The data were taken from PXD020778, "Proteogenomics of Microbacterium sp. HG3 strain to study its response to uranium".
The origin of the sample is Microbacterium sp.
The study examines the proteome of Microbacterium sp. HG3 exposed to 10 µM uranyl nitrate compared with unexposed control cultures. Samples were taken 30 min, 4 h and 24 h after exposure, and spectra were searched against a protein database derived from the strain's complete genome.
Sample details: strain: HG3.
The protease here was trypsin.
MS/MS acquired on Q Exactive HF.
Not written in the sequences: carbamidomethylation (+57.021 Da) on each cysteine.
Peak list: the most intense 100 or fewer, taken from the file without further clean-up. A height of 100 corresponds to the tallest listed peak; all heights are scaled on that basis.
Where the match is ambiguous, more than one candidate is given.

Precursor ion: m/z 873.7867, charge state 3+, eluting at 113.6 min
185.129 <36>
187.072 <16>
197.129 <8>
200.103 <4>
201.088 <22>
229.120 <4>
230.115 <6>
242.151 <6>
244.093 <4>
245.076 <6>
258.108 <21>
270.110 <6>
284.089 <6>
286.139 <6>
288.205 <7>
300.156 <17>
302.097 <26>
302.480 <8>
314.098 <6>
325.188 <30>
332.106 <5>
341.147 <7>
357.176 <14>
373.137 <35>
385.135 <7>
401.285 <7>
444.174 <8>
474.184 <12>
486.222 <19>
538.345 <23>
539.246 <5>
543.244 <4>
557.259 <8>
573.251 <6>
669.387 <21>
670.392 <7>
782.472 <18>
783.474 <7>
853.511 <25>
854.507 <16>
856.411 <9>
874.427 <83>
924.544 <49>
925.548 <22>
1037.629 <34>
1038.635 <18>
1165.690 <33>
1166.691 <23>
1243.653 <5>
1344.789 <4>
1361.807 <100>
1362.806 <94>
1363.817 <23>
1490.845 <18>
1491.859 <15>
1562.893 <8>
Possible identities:
1. ALDGEAVDESAAEPVQLAALMHLLR [leaning]
2. ALDGEAVEESAGEPVQLAALMHLLR [doubtful]
The fragments do not clearly separate these candidates.
Neutral mass: 2618.338 Da
Fragment matches for the leading candidate: 1361.807 y12, 1362.806 y12 M+1, 924.544 y8, 185.129 b2, 373.137 internal DGEA, 1037.629 y9, 1165.690 y10, 325.188 internal PVQ, 302.097 internal DGE, 853.511 y7, 1166.691 y10 M+1, 1363.817 y12 M+2, 538.345 y4, 925.548 y8 M+1, 201.088 internal EA, 669.387 y5, 258.108 internal GEA, 486.222 b5, 1038.635 y9 M+1, 782.472 y6, 1490.845 y13, 300.156 b3, 854.507 y7 M+1, 187.072 internal GE, 1491.859 y13 M+1, 357.176 b4, 197.129 internal PV, 557.259 b6, 288.205 y2, 401.285 y3, 783.474 y6 M+1, 670.392 y5 M+1, 245.076 internal DE, 286.139 internal LDG, 284.089 internal DGE-H2O, 242.151 internal QL, 230.115 internal SAA, 539.246 b6-H2O, 1344.789 y12-NH3, 229.120 internal LD